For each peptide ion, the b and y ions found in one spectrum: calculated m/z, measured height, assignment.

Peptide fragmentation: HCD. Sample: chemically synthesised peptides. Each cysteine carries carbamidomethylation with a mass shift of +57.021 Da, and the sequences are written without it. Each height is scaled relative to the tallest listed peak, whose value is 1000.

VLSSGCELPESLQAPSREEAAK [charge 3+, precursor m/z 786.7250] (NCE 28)
<pre>
147.113 | 96 (y1)
213.160 | 463 (b2)
218.150 | 37 (y2)
300.192 | 98 (b3)
643.839 | 124 (y12++)
756.886 | 989 (y14++)
813.428 | 313 (y15++)
877.950 | 208 (y16++)
887.458 | 65 (y8)
957.965 | 202 (y17++)
986.476 | 371 (y18++)
1029.992 | 331 (y19++)
1073.508 | 1000 (y20++)
1130.050 | 73 (y21++)
1512.765 | 72 (y14)
</pre>

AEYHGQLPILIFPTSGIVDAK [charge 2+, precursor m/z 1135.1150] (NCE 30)
<pre>
147.113 | 93 (y1)
201.087 | 19 (b2)
218.150 | 356 (y2)
333.177 | 205 (y3)
432.245 | 215 (y4)
501.209 | 252 (b4)
558.231 | 230 (b5)
561.801 | 19 (b10++)
602.351 | 102 (y6)
618.343 | 23 (b11++)
686.289 | 710 (b6)
689.383 | 89 (y7)
790.430 | 24 (y8)
799.373 | 1000 (b7)
887.483 | 625 (y9)
896.426 | 26 (b8)
1009.510 | 138 (b9)
1034.552 | 415 (y10)
1122.594 | 157 (b10)
1147.636 | 85 (y11)
1235.678 | 167 (b11)
1260.720 | 84 (y12)
1382.747 | 100 (b12)
1470.857 | 238 (y14)
</pre>

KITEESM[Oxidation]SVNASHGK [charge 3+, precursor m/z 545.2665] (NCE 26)
<pre>
307.156 | 125 (y6++)
356.690 | 78 (y7++)
428.225 | 137 (y4)
461.713 | 103 (b8++)
499.262 | 205 (y5)
517.240 | 138 (y10++)
613.305 | 1000 (y6)
696.807 | 374 (y13++)
712.374 | 119 (y7)
744.343 | 111 (b14++)
753.349 | 230 (y14++)
799.406 | 278 (y8)
835.387 | 198 (b7)
922.419 | 279 (b8)
</pre>

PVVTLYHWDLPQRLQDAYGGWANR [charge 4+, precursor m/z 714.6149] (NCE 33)
<pre>
175.119 | 312 (y1)
197.128 | 1000 (b2)
296.197 | 375 (b3)
360.199 | 115 (y3)
405.729 | 94 (b7++)
510.329 | 54 (b5)
544.606 | 52 (y14+++)
556.282 | 149 (b9++)
603.300 | 98 (y5)
612.824 | 45 (b10++)
660.321 | 289 (y6)
673.392 | 95 (b6)
678.358 | 58 (b17+++)
728.356 | 320 (y18+++)
782.710 | 70 (y19+++)
816.406 | 770 (y14++)
872.948 | 704 (y15++)
887.110 | 911 (y22+++)
894.422 | 255 (y8)
920.133 | 321 (y23+++)
930.461 | 634 (y16++)
981.515 | 110 (b16++)
1023.501 | 716 (y17++)
1092.030 | 340 (y18++)
1173.562 | 98 (y19++)
</pre>

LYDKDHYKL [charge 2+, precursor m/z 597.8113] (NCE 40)
<pre>
132.102 | 176 (y1)
260.197 | 976 (y2)
277.155 | 359 (b2)
392.182 | 208 (b3)
423.260 | 309 (y3)
468.217 | 704 (b7++)
560.319 | 633 (y4)
675.346 | 317 (y5)
772.362 | 493 (b6)
803.441 | 379 (y6)
918.468 | 1000 (y7)
935.426 | 269 (b7)
1081.531 | 383 (y8)
</pre>

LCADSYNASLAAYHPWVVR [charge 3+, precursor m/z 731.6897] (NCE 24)
<pre>
175.119 | 75 (y1)
274.122 | 565 (b2)
345.159 | 106 (b3)
460.186 | 96 (b4)
514.277 | 24 (y8++)
549.796 | 49 (y9++)
606.338 | 40 (y10++)
649.854 | 64 (y11++)
656.388 | 186 (y5)
685.372 | 184 (y12++)
742.394 | 215 (y13++)
793.447 | 90 (y6)
823.926 | 122 (y14++)
867.442 | 245 (y15++)
924.955 | 441 (y16++)
956.510 | 70 (y7)
960.474 | 1000 (y17++)
1027.547 | 83 (y8)
1040.489 | 175 (y18++)
1098.584 | 67 (y9)
</pre>

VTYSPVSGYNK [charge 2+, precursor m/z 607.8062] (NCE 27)
<pre>
147.113 | 15 (y1)
201.123 | 392 (b2)
261.156 | 43 (y2)
364.187 | 33 (b3)
382.701 | 323 (y7++)
424.219 | 25 (y3)
426.217 | 60 (y8++)
451.219 | 111 (b4)
481.241 | 62 (y4)
507.748 | 47 (y9++)
548.271 | 9 (b5)
558.272 | 29 (y10++)
568.273 | 159 (y5)
647.340 | 8 (b6)
667.341 | 53 (y6)
764.394 | 1000 (y7)
851.426 | 615 (y8)
954.457 | 4 (b9)
1014.489 | 844 (y9)
1115.537 | 197 (y10)
</pre>